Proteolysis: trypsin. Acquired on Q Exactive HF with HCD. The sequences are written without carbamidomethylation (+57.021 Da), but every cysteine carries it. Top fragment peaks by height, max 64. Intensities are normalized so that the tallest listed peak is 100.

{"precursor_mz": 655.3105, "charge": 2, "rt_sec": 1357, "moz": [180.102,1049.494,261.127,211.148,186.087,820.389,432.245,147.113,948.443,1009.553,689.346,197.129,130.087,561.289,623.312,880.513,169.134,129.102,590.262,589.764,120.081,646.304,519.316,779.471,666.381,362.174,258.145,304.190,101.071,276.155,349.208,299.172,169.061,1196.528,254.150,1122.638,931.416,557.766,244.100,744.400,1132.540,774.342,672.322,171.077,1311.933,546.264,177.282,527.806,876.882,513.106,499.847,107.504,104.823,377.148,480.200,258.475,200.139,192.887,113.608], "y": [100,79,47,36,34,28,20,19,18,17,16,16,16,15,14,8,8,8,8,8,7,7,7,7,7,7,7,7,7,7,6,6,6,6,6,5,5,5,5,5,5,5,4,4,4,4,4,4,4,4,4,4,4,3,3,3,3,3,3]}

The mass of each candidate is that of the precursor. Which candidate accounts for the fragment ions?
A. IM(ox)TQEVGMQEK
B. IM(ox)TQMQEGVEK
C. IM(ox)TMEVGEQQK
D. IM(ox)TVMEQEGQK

B fits best.

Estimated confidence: 99%
Fragment ions:
- y9, 1049.494
- b2, 261.127
- y7, 820.389
- y4, 432.245
- y1, 147.113
- y8, 948.443
- y6, 689.346
- b2-CH4SO, 197.129
- y1-NH3, 130.087
- y5, 561.289
- precursor-CH4SO++, 623.312
- y1-H2O, 129.102
- y10-H2O++ 13C, 590.262
- y10-H2O++, 589.764
- precursor-H2O++, 646.304
- b3, 362.174
- y2-H2O, 258.145
- imm. Q, 101.071
- y2, 276.155
- y10, 1196.528
- y8-NH3, 931.416
- y6-NH3, 672.322
- internal M(ox)TQ, 377.148